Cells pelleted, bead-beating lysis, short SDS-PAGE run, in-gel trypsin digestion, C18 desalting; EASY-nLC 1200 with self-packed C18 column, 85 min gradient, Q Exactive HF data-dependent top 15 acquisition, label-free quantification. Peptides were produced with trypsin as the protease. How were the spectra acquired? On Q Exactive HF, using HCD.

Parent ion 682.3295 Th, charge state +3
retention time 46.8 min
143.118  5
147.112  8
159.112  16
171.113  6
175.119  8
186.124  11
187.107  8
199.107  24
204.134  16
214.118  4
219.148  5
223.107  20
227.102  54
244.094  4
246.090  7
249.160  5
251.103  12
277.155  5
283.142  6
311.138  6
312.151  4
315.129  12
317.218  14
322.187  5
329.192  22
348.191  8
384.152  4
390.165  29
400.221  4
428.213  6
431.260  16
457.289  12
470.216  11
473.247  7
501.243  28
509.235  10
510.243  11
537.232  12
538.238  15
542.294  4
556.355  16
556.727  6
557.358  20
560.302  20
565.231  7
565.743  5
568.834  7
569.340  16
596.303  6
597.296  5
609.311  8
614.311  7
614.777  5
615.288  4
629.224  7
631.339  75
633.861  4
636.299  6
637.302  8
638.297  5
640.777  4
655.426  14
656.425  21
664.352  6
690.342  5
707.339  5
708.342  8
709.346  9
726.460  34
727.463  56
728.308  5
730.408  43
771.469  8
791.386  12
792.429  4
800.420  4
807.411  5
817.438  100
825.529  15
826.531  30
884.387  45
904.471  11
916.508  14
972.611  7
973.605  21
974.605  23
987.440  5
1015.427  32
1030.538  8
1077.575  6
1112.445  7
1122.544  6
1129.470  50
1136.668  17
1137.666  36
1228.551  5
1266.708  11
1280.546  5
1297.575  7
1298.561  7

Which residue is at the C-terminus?
Residue: lysine (K).

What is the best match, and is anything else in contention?
SYIHPDGNMNVSVAENLGK, 99%

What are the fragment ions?
143.118 int VA-CO
147.112 y1
159.112 y3^2
171.113 int VA
186.124 y2-H2O
187.107 y2-NH3
204.134 y2
214.118 int NV
223.107 a2
244.094 int EN
246.090 int NM
249.160 int YI-CO
251.103 b2
277.155 int YI
315.129 int AEN
317.218 y3
384.152 int PDGN
400.221 y8-H2O^2
428.213 int AENL
431.260 y4
473.247 a4
501.243 b4
542.294 y5-H2O
556.727 b10-NH3^2
560.302 y5
614.311 y6-NH3
614.777 b11^2
631.339 y6
730.408 y7
800.420 y8-NH3
817.438 y8
884.387 b8
916.508 y9
1015.427 b9
1112.445 b10-NH3
1129.470 b10

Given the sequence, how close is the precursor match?
Using the theoretical m/z of 682.3301, one obtains an error of -0.8 ppm.